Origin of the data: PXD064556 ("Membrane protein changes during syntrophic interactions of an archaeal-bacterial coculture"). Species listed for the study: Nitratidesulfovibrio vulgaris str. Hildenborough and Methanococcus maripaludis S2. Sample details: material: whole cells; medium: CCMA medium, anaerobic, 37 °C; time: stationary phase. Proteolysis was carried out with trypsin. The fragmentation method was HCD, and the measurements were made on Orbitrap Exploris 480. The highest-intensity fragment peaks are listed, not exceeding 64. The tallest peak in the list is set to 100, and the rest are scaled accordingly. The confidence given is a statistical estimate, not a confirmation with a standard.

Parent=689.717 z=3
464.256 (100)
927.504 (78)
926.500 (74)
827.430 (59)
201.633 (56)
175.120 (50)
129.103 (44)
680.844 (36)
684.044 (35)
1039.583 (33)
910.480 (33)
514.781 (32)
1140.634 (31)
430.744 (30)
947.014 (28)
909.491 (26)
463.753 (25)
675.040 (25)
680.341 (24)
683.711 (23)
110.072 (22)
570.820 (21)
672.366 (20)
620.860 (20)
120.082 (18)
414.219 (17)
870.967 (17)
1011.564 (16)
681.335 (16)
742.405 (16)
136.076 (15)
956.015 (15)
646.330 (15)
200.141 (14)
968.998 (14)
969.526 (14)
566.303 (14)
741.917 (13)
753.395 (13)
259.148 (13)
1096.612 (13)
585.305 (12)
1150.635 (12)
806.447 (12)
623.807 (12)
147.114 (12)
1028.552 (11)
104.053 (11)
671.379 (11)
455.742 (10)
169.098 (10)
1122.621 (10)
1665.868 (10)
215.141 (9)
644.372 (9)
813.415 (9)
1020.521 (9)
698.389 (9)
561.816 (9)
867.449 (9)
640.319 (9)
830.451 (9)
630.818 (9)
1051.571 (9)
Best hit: IGREEIEVITPAIEDARR 0.99
Molecular formula: C88H151N27O30
Theoretical neutral mass: 2066.1120 Da
Bonds covered: 13 of 17
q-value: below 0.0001
Order not fixed by the main ion series: I1-R3, A12-I13, A16-R17
Labelled peaks: [(464.256, "y8^2"), (927.504, "y8"), (926.500, "b8"), (827.430, "b7"), (201.633, "y3^2"), (175.120, "y1"), (684.044, "prec-NH3^3"), (1039.583, "b9"), (910.480, "y8-NH3"), (514.781, "y9^2"), (1140.634, "b10"), (947.014, "b17^2"), (909.491, "y8-H2O"), (463.753, "b8^2"), (683.711, "prec-H2O^3"), (570.820, "b10^2"), (620.860, "y11^2"), (414.219, "b7^2"), (870.967, "y15^2"), (646.330, "y5"), (741.917, "y13^2"), (259.148, "y4^2"), (585.305, "b5"), (806.447, "y14^2"), (1028.552, "y9"), (455.742, "y8-NH3^2"), (169.098, "PA internal"), (1122.621, "b10-H2O"), (1665.868, "b15"), (215.141, "IT internal"), (698.389, "b6"), (561.816, "b10-H2O^2"), (830.451, "y7")]